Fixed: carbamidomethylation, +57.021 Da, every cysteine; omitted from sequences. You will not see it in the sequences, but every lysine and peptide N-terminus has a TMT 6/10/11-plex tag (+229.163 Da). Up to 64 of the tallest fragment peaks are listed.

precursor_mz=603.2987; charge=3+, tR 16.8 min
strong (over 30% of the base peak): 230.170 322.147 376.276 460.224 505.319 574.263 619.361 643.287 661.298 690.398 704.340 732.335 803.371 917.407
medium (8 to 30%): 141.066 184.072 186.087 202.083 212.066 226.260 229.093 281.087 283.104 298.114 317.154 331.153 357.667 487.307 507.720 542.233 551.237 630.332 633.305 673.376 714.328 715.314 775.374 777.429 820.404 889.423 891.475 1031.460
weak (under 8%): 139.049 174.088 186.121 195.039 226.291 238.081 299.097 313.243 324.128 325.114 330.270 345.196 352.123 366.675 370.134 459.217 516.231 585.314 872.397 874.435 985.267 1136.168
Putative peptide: DDNSAANNSANEK 99%
Modifications: only the fixed ones
Molecular formula: C66[13C]8H120N20[15N]2O30
Mass error: -0.4 ppm
Intensity explained: 76%
Protein: Eukaryotic translation initiation factor 4 gamma 2 (EIF4G2, P78344)
Location: 59-71
Protein's organism: Homo sapiens
Fragment annotation: 376.276 -> y1, 505.319 -> y2, 619.361 -> y3, 690.398 -> y4, 777.429 -> y5, 891.475 -> y6, 345.196 -> b1, 460.224 -> b2, 574.263 -> b3, 661.298 -> b4, 732.335 -> b5, 803.371 -> b6, 917.407 -> b7, 1031.460 -> b8, 487.307 -> y2-18, 673.376 -> y4-17, 643.287 -> b4-18, 714.328 -> b5-18, 715.314 -> b5-17, 633.305 -> a4, 704.340 -> a5, 775.374 -> a6, 889.423 -> a7, 174.088 -> internal NS-28, 184.072 -> internal NS-18, 186.087 -> internal AN, 202.083 -> internal NS, 229.093 -> internal NN, 230.170 -> tag ion

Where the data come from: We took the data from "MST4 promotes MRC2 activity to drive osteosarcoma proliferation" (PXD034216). The biological material was derived from Homo sapiens. Sample conditions: strain: SaOS-2; material: osteosarcoma cells; tmt mix: MST4 overexpression and empty vector control, three replicates each. Enzyme: trypsin. The instrument in this experiment was Orbitrap Fusion; ions were fragmented by HCD.